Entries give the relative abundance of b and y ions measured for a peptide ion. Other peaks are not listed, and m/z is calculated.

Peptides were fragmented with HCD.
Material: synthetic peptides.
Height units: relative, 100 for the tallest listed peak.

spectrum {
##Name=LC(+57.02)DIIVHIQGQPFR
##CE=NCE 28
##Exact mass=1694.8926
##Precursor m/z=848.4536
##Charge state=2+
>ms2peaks
175.119 -> 8 y1
274.122 -> 15 b2
389.149 -> 60 b3
419.240 -> 16 y3
491.764 -> 15 y8^2
502.233 -> 46 b4
541.299 -> 10 y9^2
547.299 -> 3 y4
597.841 -> 10 y10^2
604.320 -> 20 y5
615.317 -> 15 b5
654.383 -> 14 y11^2
687.864 -> 3 b12^2
711.896 -> 12 y12^2
714.385 -> 10 b6
732.379 -> 36 y6
791.912 -> 19 y13^2
845.463 -> 40 y7
851.444 -> 17 b7
964.528 -> 13 b8
982.522 -> 100 y8
1081.590 -> 70 y9
1092.587 -> 7 b9
1149.609 -> 1 b10
1194.674 -> 38 y10
1277.667 -> 8 b11
1307.758 -> 6 y11
1422.785 -> 14 y12
}

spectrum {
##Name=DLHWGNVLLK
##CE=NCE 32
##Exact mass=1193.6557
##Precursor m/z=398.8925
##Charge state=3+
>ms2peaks
147.113 -> 100 y1
187.144 -> 7 y3^2
236.678 -> 6 y4^2
260.197 -> 85 y2
366.177 -> 52 b3
373.281 -> 53 y3
472.349 -> 10 y4
552.257 -> 8 b4
609.278 -> 22 b5
723.321 -> 35 b6
822.389 -> 8 b7
}

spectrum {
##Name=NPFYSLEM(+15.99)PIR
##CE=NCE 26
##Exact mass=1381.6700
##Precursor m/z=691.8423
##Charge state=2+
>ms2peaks
175.119 -> 11 y1
212.103 -> 25 b2
331.171 -> 3 y5^2
359.171 -> 48 b3
385.256 -> 21 y3
387.713 -> 1 y6^2
431.229 -> 2 y7^2
512.760 -> 4 y8^2
522.235 -> 16 b4
532.291 -> 19 y4
586.294 -> 7 y9^2
609.267 -> 4 b5
634.821 -> 47 y10^2
661.334 -> 33 y5
722.351 -> 2 b6
774.418 -> 25 y6
851.393 -> 4 b7
861.450 -> 100 y7
998.429 -> 3 b8
1024.513 -> 76 y8
1171.582 -> 28 y9
}

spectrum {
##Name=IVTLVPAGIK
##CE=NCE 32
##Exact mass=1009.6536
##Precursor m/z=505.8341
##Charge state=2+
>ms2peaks
147.113 -> 3 y1
213.160 -> 33 b2
260.197 -> 1 y2
292.692 -> 1 y6^2
314.207 -> 12 b3
317.218 -> 5 y3
349.234 -> 1 y7^2
388.255 -> 2 y4
399.758 -> 1 y8^2
427.292 -> 2 b4
449.292 -> 1 y9^2
485.308 -> 90 y5
526.360 -> 1 b5
584.377 -> 31 y6
697.461 -> 16 y7
751.471 -> 1 b8
798.508 -> 100 y8
897.577 -> 10 y9
}

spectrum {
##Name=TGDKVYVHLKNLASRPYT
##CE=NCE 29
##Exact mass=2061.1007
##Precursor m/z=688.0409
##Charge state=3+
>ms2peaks
120.066 -> 4 y1
159.076 -> 15 b2
274.103 -> 17 b3
380.182 -> 12 y3
382.203 -> 2 b7^2
402.198 -> 20 b4
450.732 -> 74 b8^2
501.267 -> 32 b5
507.274 -> 24 b9^2
525.291 -> 32 y9^2
536.283 -> 5 y4
571.322 -> 54 b10^2
581.833 -> 22 y10^2
623.315 -> 22 y5
628.343 -> 22 b11^2
650.362 -> 34 y11^2
664.330 -> 12 b6
684.885 -> 24 b12^2
694.352 -> 63 y6
699.896 -> 18 y12^2
720.404 -> 9 b13^2
763.398 -> 34 b7
763.920 -> 2 b14^2
781.428 -> 52 y13^2
807.436 -> 37 y7
830.962 -> 52 y14^2
841.970 -> 4 b15^2
895.010 -> 13 y15^2
900.457 -> 25 b8
921.479 -> 100 y8
952.523 -> 10 y16^2
972.029 -> 2 b17^2
981.034 -> 4 y17^2
1013.541 -> 17 b9
1049.574 -> 42 y9
1141.636 -> 4 b10
1162.658 -> 13 y10
1299.717 -> 4 y11
}

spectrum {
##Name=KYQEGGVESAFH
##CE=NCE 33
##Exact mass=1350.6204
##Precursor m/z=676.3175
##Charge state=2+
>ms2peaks
156.077 -> 100 y1
292.166 -> 7 b2
303.145 -> 26 y2
332.158 -> 1 b6^2
374.182 -> 6 y3
381.693 -> 1 b7^2
420.224 -> 5 b3
446.214 -> 1 b8^2
461.214 -> 10 y4
489.730 -> 1 b9^2
525.249 -> 1 b10^2
530.738 -> 1 y10^2
549.267 -> 2 b4
590.257 -> 5 y5
606.288 -> 1 b5
612.270 -> 1 y11^2
663.310 -> 1 b6
689.325 -> 1 y6
746.347 -> 2 y7
762.378 -> 2 b7
803.368 -> 6 y8
891.421 -> 1 b8
932.411 -> 4 y9
978.453 -> 1 b9
1049.490 -> 3 b10
1060.469 -> 2 y10
1196.558 -> 2 b11
1223.533 -> 2 y11
}

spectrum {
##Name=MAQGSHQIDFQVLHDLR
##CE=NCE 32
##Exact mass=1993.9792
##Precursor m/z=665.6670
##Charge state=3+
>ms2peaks
175.119 -> 16 y1
203.085 -> 16 b2
270.648 -> 18 y4^2
288.203 -> 100 y2
327.190 -> 11 y5^2
331.143 -> 8 b3
370.661 -> 2 b7^2
376.724 -> 3 y6^2
388.165 -> 2 b4
403.230 -> 20 y3
440.754 -> 2 y7^2
484.716 -> 10 b9^2
514.288 -> 9 y8^2
540.289 -> 52 y4
558.251 -> 4 b10^2
571.801 -> 2 y9^2
612.256 -> 5 b6
628.343 -> 3 y10^2
653.373 -> 62 y5
671.814 -> 2 b12^2
692.373 -> 4 y11^2
740.314 -> 11 b7
752.441 -> 41 y6
760.902 -> 6 y12^2
804.418 -> 5 y13^2
832.929 -> 15 y14^2
853.398 -> 7 b8
854.399 -> 10 b15^2
880.500 -> 11 y7
896.958 -> 4 y15^2
932.477 -> 9 y16^2
968.425 -> 22 b9
1027.568 -> 10 y8
1115.494 -> 11 b10
1142.595 -> 15 y9
1243.552 -> 10 b11
1255.679 -> 10 y10
1342.621 -> 4 b12
1383.738 -> 6 y11
1455.705 -> 1 b13
}

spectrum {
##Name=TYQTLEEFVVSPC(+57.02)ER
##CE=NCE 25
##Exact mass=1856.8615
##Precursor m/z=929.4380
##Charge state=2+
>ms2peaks
175.119 -> 13 y1
393.177 -> 13 b3
494.225 -> 13 b4
561.245 -> 55 y4
648.277 -> 100 y5
736.351 -> 27 b6
747.345 -> 69 y6
797.383 -> 16 y13^2
846.414 -> 42 y7
865.394 -> 14 b7
993.482 -> 37 y8
1012.462 -> 11 b8
1111.531 -> 19 b9
1122.525 -> 34 y9
1251.567 -> 69 y10
1364.651 -> 24 y11
1465.699 -> 21 y12
}

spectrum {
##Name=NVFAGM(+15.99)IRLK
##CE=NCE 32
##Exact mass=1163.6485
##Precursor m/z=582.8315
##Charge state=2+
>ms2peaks
147.113 -> 5 y1
214.119 -> 65 b2
260.197 -> 3 y2
361.187 -> 28 b3
367.223 -> 4 y6^2
402.742 -> 6 y7^2
416.298 -> 6 y3
432.224 -> 4 b4
476.276 -> 61 y8^2
489.246 -> 1 b5
525.810 -> 11 y9^2
529.382 -> 6 y4
636.281 -> 1 b6
676.417 -> 5 y5
733.439 -> 43 y6
804.476 -> 54 y7
905.466 -> 2 b8
951.544 -> 100 y8
1018.550 -> 1 b9
1050.613 -> 1 y9
}

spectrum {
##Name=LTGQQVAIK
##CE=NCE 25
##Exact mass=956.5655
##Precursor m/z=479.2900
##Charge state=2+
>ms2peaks
147.113 -> 12 y1
215.139 -> 36 b2
260.197 -> 5 y2
272.160 -> 1 b3
331.234 -> 9 y3
343.713 -> 1 y6^2
372.224 -> 3 y7^2
400.219 -> 1 b4
422.748 -> 20 y8^2
430.302 -> 4 y4
528.278 -> 1 b5
558.361 -> 9 y5
627.346 -> 1 b6
686.420 -> 6 y6
698.383 -> 4 b7
743.441 -> 100 y7
811.467 -> 2 b8
844.489 -> 41 y8
}

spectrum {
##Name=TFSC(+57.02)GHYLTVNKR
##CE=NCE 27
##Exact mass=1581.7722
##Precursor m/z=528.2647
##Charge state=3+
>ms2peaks
175.119 -> 2 y1
249.123 -> 10 b2
303.214 -> 1 y2
309.190 -> 1 y5^2
336.155 -> 1 b3
417.257 -> 2 y3
427.169 -> 1 b7^2
447.264 -> 1 y7^2
515.793 -> 2 y8^2
516.325 -> 2 y4
544.304 -> 4 y9^2
617.373 -> 4 y5
624.319 -> 8 y10^2
667.835 -> 100 y11^2
730.457 -> 4 y6
741.370 -> 9 y12^2
893.520 -> 3 y7
1087.601 -> 1 y9
}